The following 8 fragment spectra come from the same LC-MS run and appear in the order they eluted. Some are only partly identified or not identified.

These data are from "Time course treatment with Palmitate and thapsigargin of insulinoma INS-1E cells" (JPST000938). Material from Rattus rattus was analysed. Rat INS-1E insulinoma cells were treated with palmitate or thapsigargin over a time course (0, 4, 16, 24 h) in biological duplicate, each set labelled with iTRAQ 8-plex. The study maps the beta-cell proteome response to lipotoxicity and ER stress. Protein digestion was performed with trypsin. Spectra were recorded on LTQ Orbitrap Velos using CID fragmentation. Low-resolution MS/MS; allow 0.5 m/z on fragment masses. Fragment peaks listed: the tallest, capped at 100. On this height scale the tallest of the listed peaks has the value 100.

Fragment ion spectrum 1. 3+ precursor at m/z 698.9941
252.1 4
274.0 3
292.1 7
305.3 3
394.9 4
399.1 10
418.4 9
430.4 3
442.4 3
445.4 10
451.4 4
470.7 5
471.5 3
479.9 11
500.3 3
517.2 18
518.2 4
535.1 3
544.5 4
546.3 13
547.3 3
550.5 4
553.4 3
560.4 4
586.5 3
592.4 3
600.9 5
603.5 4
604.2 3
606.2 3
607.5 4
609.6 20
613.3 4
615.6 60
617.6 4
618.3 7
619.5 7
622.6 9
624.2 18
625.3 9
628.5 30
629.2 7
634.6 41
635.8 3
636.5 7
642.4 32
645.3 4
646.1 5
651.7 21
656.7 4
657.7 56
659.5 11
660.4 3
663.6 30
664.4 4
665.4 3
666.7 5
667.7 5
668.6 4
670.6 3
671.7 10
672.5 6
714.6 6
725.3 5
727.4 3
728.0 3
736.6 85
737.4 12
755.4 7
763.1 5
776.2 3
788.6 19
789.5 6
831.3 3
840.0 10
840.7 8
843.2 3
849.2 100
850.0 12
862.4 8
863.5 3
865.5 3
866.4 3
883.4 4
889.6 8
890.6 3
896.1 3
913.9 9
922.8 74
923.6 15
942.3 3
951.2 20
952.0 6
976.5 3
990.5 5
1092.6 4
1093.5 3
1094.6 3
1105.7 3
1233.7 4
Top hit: [+304.2054]-IQLETSEQHTPQM[+31.9898]GC[+57.0215] (confidence 90%)
Assigned peaks: 399.1 [y3], 418.4 [b1], 445.4 [b5^2], 546.3 [b2], 547.3 [b2 isotope], 606.2 [y5-H2O], 624.2 [y5], 625.3 [y5 isotope], 642.4 [b3-NH3], 659.5 [b3], 660.4 [b3 isotope], 725.3 [y6], 736.6 [b10^2], 788.6 [b4], 789.5 [b4 isotope], 849.2 [b12^2], 862.4 [y7], 863.5 [y7 isotope], 889.6 [b5], 890.6 [b5 isotope], 976.5 [b6], 990.5 [y8], 1105.7 [b7], 1233.7 [b8]

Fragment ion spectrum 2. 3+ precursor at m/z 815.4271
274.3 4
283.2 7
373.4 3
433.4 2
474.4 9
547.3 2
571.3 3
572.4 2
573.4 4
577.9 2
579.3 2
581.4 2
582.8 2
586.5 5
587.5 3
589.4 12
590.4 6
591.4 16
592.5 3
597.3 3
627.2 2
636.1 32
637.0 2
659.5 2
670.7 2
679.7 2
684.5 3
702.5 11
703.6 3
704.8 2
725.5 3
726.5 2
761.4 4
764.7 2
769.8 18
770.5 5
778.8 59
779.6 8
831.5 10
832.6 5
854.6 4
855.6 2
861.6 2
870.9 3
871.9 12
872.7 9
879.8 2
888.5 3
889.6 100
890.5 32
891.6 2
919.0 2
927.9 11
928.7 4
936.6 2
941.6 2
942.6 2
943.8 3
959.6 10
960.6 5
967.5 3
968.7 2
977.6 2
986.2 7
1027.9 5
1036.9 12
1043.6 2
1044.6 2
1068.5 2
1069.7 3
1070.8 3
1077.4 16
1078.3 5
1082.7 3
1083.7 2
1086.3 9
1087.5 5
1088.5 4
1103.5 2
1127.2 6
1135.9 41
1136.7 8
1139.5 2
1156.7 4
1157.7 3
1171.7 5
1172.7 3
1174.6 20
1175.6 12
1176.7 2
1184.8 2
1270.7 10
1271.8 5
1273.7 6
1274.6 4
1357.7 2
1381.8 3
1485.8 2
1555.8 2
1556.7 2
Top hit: [+304.2054]-GAGTP[+15.9949]GQPGQVSQQELDTVVR (confidence 90%)
Assigned peaks: 274.3 [y2], 373.4 [y3], 474.4 [y4], 571.3 [y5-H2O], 573.4 [b4-H2O], 586.5 [b10^2], 589.4 [y5], 590.4 [y5 isotope], 591.4 [b4], 592.5 [b4 isotope], 636.1 [b11^2], 684.5 [y6-H2O], 702.5 [y6], 703.6 [y6 isotope], 761.4 [b6], 769.8 [y14-H2O^2 or y14-NH3^2], 778.8 [y14^2], 831.5 [y7], 832.6 [y7 isotope], 870.9 [y16^2], 871.9 [b15^2], 889.6 [b7], 890.5 [b7 isotope], 927.9 [y17^2], 941.6 [y8-H2O], 959.6 [y8], 960.6 [y8 isotope], 986.2 [b17^2], 1036.9 [b18^2], 1043.6 [b9], 1069.7 [y9-H2O], 1077.4 [b19-H2O^2], 1086.3 [b19^2], 1135.9 [b20^2], 1171.7 [b10], 1172.7 [b10 isotope], 1174.6 [y10], 1175.6 [y10 isotope], 1270.7 [b11], 1271.8 [b11 isotope], 1273.7 [y11], 1274.6 [y11 isotope], 1357.7 [b12], 1485.8 [b13], 1555.8 [y14]

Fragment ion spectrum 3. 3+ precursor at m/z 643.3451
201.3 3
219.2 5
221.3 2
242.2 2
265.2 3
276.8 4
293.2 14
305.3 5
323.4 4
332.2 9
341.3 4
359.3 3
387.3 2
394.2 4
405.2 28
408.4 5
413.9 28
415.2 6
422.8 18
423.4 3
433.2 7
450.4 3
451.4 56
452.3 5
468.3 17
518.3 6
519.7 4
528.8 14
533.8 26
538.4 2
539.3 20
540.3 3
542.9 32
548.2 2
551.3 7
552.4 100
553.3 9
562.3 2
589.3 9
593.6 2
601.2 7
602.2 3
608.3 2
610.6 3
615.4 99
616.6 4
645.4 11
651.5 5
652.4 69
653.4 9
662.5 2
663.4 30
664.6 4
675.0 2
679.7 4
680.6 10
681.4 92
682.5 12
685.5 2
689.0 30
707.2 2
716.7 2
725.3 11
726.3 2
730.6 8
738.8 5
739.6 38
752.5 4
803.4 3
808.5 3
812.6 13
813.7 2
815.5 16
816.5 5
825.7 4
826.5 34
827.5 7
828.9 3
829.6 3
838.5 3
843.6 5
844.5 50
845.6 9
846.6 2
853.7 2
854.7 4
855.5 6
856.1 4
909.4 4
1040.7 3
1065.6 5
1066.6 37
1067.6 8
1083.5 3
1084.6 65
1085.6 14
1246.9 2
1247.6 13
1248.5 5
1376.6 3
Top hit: [+304.2054]-YALYDAT[-18.0106]YETK[+304.2054] (confidence 60%); alternatively [+304.2054]-YALYD[-18.0106]ATYETK[+304.2054] (confidence 25%)
The peaks do not settle the modification site.
Assigned peaks under the best match: 341.3 [y3^2], 422.8 [y4^2], 451.4 [y1], 452.3 [y1 isotope], 468.3 [b1], 533.8 [b7-H2O^2], 539.3 [b2], 540.3 [b2 isotope], 542.9 [b7^2], 552.4 [y2], 553.3 [y2 isotope], 615.4 [b8-H2O^2], 652.4 [b3], 653.4 [b3 isotope], 663.4 [y3-H2O], 664.6 [y3-H2O isotope], 681.4 [y3], 682.5 [y3 isotope], 689.0 [b9^2], 730.6 [b10-H2O^2], 739.6 [b10^2], 815.5 [b4], 816.5 [b4 isotope], 826.5 [y4-H2O], 844.5 [y4], 845.6 [y4 isotope], 1066.6 [b7-H2O], 1067.6 [b7-H2O isotope], 1084.6 [b7], 1085.6 [b7 isotope], 1247.6 [b8], 1248.5 [b8 isotope], 1376.6 [b9]

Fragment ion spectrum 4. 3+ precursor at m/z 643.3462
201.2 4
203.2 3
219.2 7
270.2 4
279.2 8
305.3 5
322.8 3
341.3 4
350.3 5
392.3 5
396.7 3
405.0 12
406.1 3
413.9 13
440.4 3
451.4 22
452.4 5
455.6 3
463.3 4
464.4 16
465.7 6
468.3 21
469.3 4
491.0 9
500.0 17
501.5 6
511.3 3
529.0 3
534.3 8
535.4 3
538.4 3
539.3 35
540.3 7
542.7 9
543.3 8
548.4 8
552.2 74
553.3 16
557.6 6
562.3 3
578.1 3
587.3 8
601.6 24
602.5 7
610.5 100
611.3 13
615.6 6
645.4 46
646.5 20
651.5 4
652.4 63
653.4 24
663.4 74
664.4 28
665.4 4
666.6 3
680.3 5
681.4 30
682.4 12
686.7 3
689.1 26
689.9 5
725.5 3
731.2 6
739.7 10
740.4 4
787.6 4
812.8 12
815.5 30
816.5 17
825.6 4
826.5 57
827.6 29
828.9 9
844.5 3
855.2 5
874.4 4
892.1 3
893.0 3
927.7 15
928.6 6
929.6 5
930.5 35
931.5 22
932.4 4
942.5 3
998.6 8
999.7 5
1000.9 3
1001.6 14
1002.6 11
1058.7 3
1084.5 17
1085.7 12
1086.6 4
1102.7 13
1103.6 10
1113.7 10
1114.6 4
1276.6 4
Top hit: unidentified

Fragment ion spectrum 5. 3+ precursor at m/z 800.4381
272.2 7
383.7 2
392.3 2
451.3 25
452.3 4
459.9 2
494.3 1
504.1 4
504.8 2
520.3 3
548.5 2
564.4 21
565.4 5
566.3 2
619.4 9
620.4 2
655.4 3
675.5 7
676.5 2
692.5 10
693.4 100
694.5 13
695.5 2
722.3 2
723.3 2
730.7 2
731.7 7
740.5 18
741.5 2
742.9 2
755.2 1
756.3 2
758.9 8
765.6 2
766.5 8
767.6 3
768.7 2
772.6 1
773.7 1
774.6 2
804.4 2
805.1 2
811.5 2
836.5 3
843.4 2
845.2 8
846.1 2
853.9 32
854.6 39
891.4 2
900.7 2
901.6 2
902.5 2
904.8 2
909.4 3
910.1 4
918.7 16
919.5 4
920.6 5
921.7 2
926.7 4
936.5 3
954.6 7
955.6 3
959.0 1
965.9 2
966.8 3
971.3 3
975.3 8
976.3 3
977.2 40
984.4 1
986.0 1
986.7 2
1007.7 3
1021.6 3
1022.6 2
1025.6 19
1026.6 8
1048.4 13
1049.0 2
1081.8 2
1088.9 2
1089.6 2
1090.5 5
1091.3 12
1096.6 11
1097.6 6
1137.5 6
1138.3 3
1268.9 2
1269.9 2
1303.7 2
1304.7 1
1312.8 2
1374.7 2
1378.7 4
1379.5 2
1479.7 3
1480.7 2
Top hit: [+304.2054]-SQVFSTAADGQT[-18.0106]QVEIK[+304.2054] (confidence 45%); alternatively [+304.2054]-SQVFSTAAD[-18.0106]GQTQVEIK[+304.2054] (confidence 40%); alternatively something else (confidence 15%)
The peaks do not settle the modification site.
Assigned peaks under the best match: 451.3 [y1], 452.3 [y1 isotope], 520.3 [b2], 564.4 [y2], 565.4 [y2 isotope], 619.4 [b3], 620.4 [b3 isotope], 675.5 [y3-H2O], 693.4 [y3], 694.5 [y3 isotope], 740.5 [b12^2], 766.5 [b4], 767.6 [b4 isotope], 804.4 [b13^2], 836.5 [b5-NH3], 853.9 [b14^2], 918.7 [b15^2], 920.6 [y5], 921.7 [y5 isotope], 936.5 [b6-H2O], 954.6 [b6], 955.6 [b6 isotope], 975.3 [b16^2], 1007.7 [b7-H2O], 1025.6 [b7], 1026.6 [b7 isotope], 1096.6 [b8], 1097.6 [b8 isotope], 1374.7 [y10], 1378.7 [b11-H2O], 1379.5 [b11-H2O isotope], 1479.7 [b12], 1480.7 [b12 isotope]

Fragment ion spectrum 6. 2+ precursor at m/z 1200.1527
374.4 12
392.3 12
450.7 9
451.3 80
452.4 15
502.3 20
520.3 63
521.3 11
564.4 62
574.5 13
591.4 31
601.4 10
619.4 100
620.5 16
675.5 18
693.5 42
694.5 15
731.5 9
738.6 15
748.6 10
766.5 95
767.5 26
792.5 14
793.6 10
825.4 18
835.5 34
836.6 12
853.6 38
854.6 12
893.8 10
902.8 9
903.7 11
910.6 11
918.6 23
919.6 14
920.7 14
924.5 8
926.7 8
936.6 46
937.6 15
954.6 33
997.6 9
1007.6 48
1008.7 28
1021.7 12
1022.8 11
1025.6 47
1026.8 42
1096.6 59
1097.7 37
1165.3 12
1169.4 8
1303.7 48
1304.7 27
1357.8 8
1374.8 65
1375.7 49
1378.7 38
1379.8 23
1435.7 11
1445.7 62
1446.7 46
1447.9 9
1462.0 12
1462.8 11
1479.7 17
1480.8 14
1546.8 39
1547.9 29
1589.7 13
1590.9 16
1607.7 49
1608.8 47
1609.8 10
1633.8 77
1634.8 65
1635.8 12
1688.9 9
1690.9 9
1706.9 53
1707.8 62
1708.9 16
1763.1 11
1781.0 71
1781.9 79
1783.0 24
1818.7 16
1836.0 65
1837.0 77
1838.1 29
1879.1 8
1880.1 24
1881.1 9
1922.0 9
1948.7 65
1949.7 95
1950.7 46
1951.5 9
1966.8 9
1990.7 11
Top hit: [+304.2054]-SQVFSTAAD[-18.0106]GQTQVEIK[+304.2054] (confidence 85%); alternatively something else (confidence 15%)
Assigned peaks: 392.3 [b1], 451.3 [y1], 452.4 [y1 isotope], 502.3 [b2-H2O], 520.3 [b2], 521.3 [b2 isotope], 564.4 [y2], 591.4 [a3], 601.4 [b3-H2O], 619.4 [b3], 620.5 [b3 isotope], 693.5 [y3], 694.5 [y3 isotope], 766.5 [b4], 767.5 [b4 isotope], 792.5 [y4], 825.4 [a5], 835.5 [b5-H2O], 836.6 [b5-H2O isotope], 920.7 [y5], 936.6 [b6-H2O], 937.6 [b6-H2O isotope], 954.6 [b6], 997.6 [a7], 1007.6 [b7-H2O], 1008.7 [b7-H2O isotope], 1021.7 [y6], 1025.6 [b7], 1096.6 [b8], 1097.7 [b8 isotope], 1303.7 [y9], 1304.7 [y9 isotope], 1357.8 [y10-NH3], 1374.8 [y10], 1375.7 [y10 isotope], 1378.7 [b11], 1379.8 [b11 isotope], 1445.7 [y11], 1446.7 [y11 isotope], 1479.7 [b12], 1480.8 [b12 isotope], 1546.8 [y12], 1547.9 [y12 isotope], 1589.7 [b13-H2O], 1607.7 [b13], 1608.8 [b13 isotope], 1633.8 [y13], 1634.8 [y13 isotope], 1688.9 [b14-H2O], 1706.9 [b14], 1707.8 [b14 isotope], 1781.0 [y14], 1781.9 [y14 isotope], 1836.0 [b15], 1837.0 [b15 isotope], 1880.1 [y15], 1881.1 [y15 isotope]

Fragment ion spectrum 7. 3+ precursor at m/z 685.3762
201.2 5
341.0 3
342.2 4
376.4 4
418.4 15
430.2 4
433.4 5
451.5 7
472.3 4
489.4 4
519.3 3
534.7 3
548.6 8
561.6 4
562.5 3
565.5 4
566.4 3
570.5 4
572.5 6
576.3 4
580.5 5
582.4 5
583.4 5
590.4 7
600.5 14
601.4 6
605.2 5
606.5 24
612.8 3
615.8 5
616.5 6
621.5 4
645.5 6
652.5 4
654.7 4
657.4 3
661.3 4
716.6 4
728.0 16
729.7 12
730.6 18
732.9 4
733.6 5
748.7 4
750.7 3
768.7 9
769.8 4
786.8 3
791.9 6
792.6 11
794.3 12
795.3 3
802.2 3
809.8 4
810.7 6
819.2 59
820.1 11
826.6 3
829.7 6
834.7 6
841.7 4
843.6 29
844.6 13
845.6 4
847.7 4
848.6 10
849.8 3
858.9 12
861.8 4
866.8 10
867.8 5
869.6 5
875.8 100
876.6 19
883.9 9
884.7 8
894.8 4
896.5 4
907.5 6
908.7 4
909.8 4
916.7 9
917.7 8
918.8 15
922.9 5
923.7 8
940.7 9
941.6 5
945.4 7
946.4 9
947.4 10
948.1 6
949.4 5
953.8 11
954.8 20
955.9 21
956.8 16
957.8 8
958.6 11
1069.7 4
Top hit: [+304.2054]-LTAASVVQDNEQLALR and a sodium ion in place of a proton (+21.982 Da), position not fixed by the fragments (confidence 90%)
Assigned peaks: 418.4 [b1], 472.3 [y4], 519.3 [b2], 590.4 [b3], 600.5 [y5], 601.4 [y5 isotope], 661.3 [b4], 728.0 [b11^2], 730.6 [b5-H2O], 748.7 [b5], 768.7 [y14^2], 819.2 [y15^2], 847.7 [b6], 848.6 [b13^2], 883.9 [b14^2], 940.7 [b15^2]

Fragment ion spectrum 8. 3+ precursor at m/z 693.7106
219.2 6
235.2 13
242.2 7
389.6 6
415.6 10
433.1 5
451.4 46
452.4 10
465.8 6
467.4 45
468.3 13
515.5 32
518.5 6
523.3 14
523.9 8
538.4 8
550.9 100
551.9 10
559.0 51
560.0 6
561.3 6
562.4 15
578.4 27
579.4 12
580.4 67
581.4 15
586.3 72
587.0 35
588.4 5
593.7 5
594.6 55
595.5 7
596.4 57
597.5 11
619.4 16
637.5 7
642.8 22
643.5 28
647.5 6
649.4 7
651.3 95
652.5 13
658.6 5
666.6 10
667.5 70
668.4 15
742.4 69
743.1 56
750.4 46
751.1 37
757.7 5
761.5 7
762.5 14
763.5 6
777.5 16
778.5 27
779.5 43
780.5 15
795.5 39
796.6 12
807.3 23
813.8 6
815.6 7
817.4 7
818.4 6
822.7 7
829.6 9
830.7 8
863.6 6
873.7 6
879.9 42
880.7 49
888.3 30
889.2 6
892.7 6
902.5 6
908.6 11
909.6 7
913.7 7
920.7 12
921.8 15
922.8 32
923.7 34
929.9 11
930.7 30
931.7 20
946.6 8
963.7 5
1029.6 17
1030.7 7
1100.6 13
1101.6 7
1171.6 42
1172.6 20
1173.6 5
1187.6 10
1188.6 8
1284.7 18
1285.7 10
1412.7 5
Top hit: [+304.2054]-YSDM[+31.9898]IVAAIQAEK[+304.2054] (confidence 85%); alternatively something else (confidence 15%)
Assigned peaks: 451.4 [y1], 452.4 [y1 isotope], 523.3 [b6^2], 559.0 [b7^2], 562.4 [y2-H2O], 580.4 [y2], 581.4 [y2 isotope], 594.6 [b8^2], 651.3 [y3 or b9^2], 750.4 [b11^2], 761.5 [y4-H2O], 762.5 [y4-NH3], 763.5 [y4-NH3 isotope], 779.5 [y4], 780.5 [y4 isotope], 892.7 [y5], 946.6 [b5], 963.7 [y6], 1187.6 [b8], 1188.6 [b8 isotope]